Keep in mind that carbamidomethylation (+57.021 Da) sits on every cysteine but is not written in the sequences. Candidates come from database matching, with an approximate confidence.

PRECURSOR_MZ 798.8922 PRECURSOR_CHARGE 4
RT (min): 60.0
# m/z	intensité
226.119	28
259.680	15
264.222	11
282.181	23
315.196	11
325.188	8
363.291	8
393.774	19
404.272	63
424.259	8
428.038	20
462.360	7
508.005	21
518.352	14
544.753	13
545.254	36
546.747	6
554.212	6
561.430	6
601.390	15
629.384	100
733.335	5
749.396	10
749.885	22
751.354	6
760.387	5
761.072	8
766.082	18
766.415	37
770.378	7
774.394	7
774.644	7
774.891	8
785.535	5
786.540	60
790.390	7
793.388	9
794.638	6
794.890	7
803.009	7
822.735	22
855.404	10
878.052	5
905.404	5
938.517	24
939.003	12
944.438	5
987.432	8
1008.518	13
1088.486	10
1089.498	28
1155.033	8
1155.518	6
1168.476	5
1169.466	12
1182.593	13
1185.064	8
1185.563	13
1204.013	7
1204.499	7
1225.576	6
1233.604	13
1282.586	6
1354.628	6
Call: R[Label:13C(6)]IQPQPPDEDGDHS[Phospho]DK[Label:2H(4)]EDEQPQVVVLK[Label:2H(4)] [90%]
Mods: a heavy SILAC label on R1, phosphorylation on S14, a SILAC label on K16 and a SILAC label on K27 | Precursor mass error: +2.4 ppm | Intensity explained: 52% | Backbone bonds with an ion: 10 of 26 | Protein: Uncharacterized protein KIAA1143 (KIAA1143, Q96AT1) | Residues the ladder does not order: R1-Q3, P4-Q5, P6-D8, E9-D10, G11-D12, H13-Q20, P21-Q22, L26-K27
Peak labels: 264.222 = y2; 363.291 = y3; 462.360 = y4; 561.430 = y5; 786.540 = y7; 393.774 = y7++; 1282.586 = y22++; 404.272 = b3; 629.384 = b5; 315.196 = b5++; 938.517 = b8; 1182.593 = b10; 1354.628 = b12; 1204.013 = b20++; 803.009 = b20+++; 878.052 = b22+++; 1185.064 = y21-H3PO4++; 1233.604 = y22-H3PO4++; 601.390 = a5; 774.394 = precursor-H3PO4++++; 794.638 = precursor-NH3++++; 226.119 = internal QP; 325.188 = internal PQV; 424.259 = internal PQVV; 554.212 = internal PPDED; 774.644 = precursor-H3PO4++++ isotope; 774.891 = precursor-H3PO4++++ 2nd isotope; 794.890 = precursor-NH3++++ isotope; 1185.563 = y21-H3PO4++ isotope

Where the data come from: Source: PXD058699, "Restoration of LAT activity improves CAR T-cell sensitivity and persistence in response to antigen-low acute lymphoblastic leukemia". The biological source of the sample is Homo sapiens. Recorded for this sample: strain: Jurkat (CD22BBz CAR clone) co-incubated with NALM6; material: cells; time: 15 min co-incubation; extract: phosphopeptides (TiO2 and Fe-NTA enrichment); fraction: high pH fraction 11. Proteolysis was carried out with trypsin. Spectra were recorded on Q Exactive HF-X using HCD fragmentation.